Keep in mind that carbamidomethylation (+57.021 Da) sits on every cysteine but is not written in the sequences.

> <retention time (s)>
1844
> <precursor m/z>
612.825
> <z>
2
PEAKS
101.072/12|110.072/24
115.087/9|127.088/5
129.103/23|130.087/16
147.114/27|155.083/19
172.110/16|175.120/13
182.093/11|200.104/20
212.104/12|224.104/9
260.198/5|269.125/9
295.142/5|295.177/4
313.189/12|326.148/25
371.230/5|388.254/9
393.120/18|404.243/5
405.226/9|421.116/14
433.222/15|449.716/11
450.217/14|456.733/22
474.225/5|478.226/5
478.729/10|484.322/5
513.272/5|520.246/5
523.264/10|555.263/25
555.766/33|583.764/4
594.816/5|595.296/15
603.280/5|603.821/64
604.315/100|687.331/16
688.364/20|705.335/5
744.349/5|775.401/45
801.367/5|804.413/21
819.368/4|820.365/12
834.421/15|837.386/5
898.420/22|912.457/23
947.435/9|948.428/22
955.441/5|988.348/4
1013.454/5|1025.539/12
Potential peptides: {"QALHSGQN(deam)QLK": "90%", "QALHSGQ(deam)NQLK": "10%"}
The doubt is over which residue is modified.
Molecular formula: C51H85N17O18
Cleavages seen: 7 of 10
Source protein: Delta-1-pyrroline-5-carboxylate synthase (ALDH18A1, P54886)
Neutral mass: 1223.635 Da
Annotated peaks for the leading candidate: [(101.072, "a1"), (110.072, "imm. H"), (129.103, "y1-H2O"), (130.087, "y1-NH3"), (147.114, "y1"), (172.110, "a2"), (182.093, "b2-H2O"), (200.104, "b2"), (260.198, "y2"), (295.177, "b3-H2O"), (313.189, "b3"), (371.230, "y3-NH3"), (388.254, "y3"), (433.222, "b4-NH3"), (456.733, "y8(2+)"), (474.225, "b9-H2O(2+)"), (513.272, "y9(2+)"), (520.246, "b5-NH3"), (603.821, "precursor-H2O(2+)"), (604.315, "precursor-NH3(2+)"), (688.364, "y6"), (705.335, "b7-NH3"), (775.401, "y7"), (819.368, "b8-H2O"), (820.365, "b8-NH3"), (837.386, "b8"), (912.457, "y8"), (947.435, "b9-H2O"), (948.428, "b9-NH3"), (1025.539, "y9")]

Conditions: This one is from Homo sapiens. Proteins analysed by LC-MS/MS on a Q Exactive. Sample conditions: method: Q Exactive, LC-MS/MS. The digestion used trypsin. Fragmented by HCD.